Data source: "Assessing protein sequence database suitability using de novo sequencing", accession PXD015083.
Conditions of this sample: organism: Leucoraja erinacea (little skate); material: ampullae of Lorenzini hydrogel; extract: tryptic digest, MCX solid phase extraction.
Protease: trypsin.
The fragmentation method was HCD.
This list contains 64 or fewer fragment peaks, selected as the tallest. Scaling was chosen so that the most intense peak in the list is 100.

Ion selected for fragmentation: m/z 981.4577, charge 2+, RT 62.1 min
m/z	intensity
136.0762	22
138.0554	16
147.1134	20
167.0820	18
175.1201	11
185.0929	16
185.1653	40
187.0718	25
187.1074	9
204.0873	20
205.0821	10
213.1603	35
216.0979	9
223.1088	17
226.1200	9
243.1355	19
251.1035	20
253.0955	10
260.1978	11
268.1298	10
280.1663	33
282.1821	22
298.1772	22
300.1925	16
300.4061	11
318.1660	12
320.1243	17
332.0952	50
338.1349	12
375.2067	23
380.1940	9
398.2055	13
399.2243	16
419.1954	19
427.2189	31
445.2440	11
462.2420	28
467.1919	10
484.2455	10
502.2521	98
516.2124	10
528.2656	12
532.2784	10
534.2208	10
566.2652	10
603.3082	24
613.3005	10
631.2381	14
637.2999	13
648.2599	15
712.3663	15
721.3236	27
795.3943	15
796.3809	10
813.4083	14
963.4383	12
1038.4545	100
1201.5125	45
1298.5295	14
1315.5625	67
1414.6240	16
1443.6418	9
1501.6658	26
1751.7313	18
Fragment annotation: {"205.0821": "y2+ +EG", "318.1660": "y3+ +L", "502.2521": "y5+ +PS", "187.0718": "b2+ +EG", "534.2208": "b5+ +EFA", "648.2599": "b6+ +N", "484.2455": "y5-H2O+", "813.4083": "y8-NH3+", "516.2124": "b5-H2O+", "631.2381": "b6-NH3+", "1443.6418": "b14-NH3+"}
Possible identities:
1. EGEFANPQTASQVTPSLEG: 90%
Calculated monoisotopic mass: 1960.9014 Da
Mass error: -0.3 ppm
Intensity explained: 17%
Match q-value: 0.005
Peptide ends: one end was not made by the enzyme
Order not shown by the fragments: E1-G2, E3-A5, P7-T14, P15-S16, E18-G19